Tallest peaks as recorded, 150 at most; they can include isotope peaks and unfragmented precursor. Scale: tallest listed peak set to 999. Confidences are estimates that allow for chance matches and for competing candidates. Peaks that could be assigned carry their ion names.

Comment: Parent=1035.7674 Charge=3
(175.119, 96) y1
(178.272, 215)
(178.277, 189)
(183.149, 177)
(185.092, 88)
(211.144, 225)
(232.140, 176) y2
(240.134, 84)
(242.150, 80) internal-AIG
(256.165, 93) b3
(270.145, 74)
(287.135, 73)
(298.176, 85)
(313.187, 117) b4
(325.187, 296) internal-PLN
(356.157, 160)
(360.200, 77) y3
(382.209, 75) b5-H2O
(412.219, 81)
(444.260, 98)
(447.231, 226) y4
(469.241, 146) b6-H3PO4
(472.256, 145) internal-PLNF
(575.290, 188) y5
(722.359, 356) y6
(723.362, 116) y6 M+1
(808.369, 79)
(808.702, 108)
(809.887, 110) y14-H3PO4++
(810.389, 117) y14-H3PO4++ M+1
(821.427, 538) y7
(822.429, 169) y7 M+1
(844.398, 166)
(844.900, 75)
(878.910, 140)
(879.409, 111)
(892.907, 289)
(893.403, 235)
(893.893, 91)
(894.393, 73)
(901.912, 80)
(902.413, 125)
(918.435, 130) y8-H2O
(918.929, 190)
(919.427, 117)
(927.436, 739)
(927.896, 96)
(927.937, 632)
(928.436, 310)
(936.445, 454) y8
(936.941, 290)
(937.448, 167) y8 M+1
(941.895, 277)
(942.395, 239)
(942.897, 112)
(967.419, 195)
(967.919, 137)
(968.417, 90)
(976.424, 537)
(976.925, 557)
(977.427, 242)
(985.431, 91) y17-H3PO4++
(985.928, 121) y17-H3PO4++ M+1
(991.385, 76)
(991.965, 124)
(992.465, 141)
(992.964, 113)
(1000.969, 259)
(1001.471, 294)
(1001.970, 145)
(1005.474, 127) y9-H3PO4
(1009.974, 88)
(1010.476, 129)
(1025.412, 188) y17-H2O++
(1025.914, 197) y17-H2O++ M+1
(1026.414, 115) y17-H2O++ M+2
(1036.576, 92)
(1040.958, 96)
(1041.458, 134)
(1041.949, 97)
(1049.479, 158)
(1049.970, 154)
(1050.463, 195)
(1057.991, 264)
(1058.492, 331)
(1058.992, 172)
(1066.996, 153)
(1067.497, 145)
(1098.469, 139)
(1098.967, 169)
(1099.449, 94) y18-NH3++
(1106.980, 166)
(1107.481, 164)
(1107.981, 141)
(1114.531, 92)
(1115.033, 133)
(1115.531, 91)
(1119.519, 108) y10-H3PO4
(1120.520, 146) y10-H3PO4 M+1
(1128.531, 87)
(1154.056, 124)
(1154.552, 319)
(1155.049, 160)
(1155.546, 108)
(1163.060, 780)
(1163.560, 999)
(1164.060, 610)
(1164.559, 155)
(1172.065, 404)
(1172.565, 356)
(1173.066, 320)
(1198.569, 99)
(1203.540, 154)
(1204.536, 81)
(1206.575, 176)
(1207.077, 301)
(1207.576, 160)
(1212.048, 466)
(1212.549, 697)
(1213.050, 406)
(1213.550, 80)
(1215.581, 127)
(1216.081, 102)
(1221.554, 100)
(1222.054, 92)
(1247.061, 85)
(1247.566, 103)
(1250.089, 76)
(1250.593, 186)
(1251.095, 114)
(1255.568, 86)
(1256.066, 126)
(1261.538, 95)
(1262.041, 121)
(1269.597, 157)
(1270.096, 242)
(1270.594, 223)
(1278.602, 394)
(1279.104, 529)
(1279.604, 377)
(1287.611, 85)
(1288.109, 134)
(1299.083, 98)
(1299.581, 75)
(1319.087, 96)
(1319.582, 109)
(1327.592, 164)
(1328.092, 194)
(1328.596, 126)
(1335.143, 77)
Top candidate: AAIGSS(+79.97)PLNFPS(+79.97)SSQRQNS(+79.97)DVFQSQGR
Match confidence: low, 40%
Could also be: AAIGSS(+79.97)PLNFPSS(+79.97)SQRQNS(+79.97)DVFQSQGR - very low, 30%; AAIGS(+79.97)SPLNFPS(+79.97)SSQRQNS(+79.97)DVFQSQGR - very low, 15%; AAIGS(+79.97)SPLNFPSS(+79.97)SQRQNS(+79.97)DVFQSQGR - very low, 10%
The doubt is over which residue is modified.
Protein: DNA replication licensing factor MCM4 (MCM4, P30665)

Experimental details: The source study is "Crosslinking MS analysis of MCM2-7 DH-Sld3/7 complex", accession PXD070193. The biological material was derived from Saccharomyces cerevisiae. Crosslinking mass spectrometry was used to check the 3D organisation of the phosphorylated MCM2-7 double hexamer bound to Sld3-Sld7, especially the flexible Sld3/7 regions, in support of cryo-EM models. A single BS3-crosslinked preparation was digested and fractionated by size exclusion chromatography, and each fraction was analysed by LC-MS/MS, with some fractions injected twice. Conditions of this sample: run type: fraction series; material: purified MCM2-7 double hexamer-Sld3/Sld7 protein complex; treatment: BS3 crosslinking; dose: 5 mM BS3; extract: tryptic peptides, size exclusion enriched crosslinked peptides; fraction: SEC fraction 10. The peptides come from proteins digested with trypsin. Run on Orbitrap Fusion Lumos.